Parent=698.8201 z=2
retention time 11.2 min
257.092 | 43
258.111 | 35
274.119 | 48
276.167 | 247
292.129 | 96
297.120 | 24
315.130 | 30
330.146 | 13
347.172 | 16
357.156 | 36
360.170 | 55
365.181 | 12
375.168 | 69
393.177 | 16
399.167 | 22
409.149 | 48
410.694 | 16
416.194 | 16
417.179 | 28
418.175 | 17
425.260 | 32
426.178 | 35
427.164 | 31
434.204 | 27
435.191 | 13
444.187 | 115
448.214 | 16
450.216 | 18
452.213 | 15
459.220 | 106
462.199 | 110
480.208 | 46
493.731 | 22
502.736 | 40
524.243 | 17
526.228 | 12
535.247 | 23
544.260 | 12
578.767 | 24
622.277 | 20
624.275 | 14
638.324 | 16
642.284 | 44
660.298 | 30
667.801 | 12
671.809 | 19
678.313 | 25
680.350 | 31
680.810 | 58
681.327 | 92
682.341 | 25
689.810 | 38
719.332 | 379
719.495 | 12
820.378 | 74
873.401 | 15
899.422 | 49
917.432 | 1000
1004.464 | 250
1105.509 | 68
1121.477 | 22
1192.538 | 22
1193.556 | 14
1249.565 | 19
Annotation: [(276.167, "y2 +TR"), (448.214, "y4 +GD"), (535.247, "y5 +S"), (622.277, "y6 +S"), (719.332, "y7 +P"), (360.170, "y7^2"), (820.378, "y8 +T"), (410.694, "y8^2"), (917.432, "y9 +P"), (459.220, "y9^2"), (1004.464, "y10 +S"), (502.736, "y10^2"), (1105.509, "y11 +T"), (1192.538, "y12 +S"), (1249.565, "y13 +G"), (292.129, "b3 +FGS"), (393.177, "b4 +T"), (480.208, "b5 +S"), (678.313, "b7 +PT"), (1121.477, "b12"), (899.422, "y9-H2O"), (450.216, "y9-H2O^2"), (493.731, "y10-H2O^2"), (274.119, "b3-H2O"), (375.168, "b4-H2O"), (462.199, "b5-H2O"), (660.298, "b7-H2O"), (365.181, "a4"), (452.213, "a5"), (689.810, "precursor-H2O^2")]
Peptide: FGSTSPTPSSGDTR (99%)
Chemical formula: C57H89N17O24
Bonds covered: 11 of 13
Protein match: Oxidase, FAD binding (MXAN_1676, Q1DBP5)
Residues: 23-36
Species: Myxococcus xanthus
Measured neutral mass: 1395.626 Da
Order not shown by the fragments: G11-D12, T13-R14

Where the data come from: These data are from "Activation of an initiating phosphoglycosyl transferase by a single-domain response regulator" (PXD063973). Species: Myxococcus xanthus DK 1622. The sample: strain: DK1622 background; material: cells. Proteolytic enzyme: trypsin. Instrument: Orbitrap Exploris 480 (fragmentation by HCD).